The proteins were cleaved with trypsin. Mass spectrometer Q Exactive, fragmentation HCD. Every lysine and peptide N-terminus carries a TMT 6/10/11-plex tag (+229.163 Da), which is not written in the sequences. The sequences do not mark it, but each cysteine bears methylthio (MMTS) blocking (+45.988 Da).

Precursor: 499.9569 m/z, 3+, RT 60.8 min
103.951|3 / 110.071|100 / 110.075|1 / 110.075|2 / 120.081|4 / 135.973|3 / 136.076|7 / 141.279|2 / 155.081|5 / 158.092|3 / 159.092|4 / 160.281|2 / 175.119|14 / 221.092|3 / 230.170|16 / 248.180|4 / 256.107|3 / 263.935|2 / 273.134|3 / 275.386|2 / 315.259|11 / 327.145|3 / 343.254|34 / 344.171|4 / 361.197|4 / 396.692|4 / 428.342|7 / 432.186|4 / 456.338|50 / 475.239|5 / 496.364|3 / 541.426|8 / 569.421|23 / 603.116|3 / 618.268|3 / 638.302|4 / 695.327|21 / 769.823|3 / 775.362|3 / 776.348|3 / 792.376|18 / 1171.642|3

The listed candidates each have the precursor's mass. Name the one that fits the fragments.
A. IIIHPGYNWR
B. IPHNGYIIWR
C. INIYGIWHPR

Option A, IIIHPGYNWR. Counting the matched b and y ions gives 10 for A, 3 for B and 2 for C.

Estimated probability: 0.99
Labelled peaks:
110.071,H immonium
136.076,Y immonium
155.081,internal PG
158.092,y(1)-NH3
159.092,W immonium
175.119,y(1)
221.092,internal GY
230.170,whole tag
315.259,a(1)
343.254,b(1)
344.171,y(2)-NH3
361.197,y(2)
396.692,y(6)^2
428.342,a(2)
432.186,internal PGYN
456.338,b(2)
475.239,y(3)
541.426,a(3)
569.421,b(3)
618.268,internal PGYNW
638.302,y(4)
695.327,y(5)
792.376,y(6)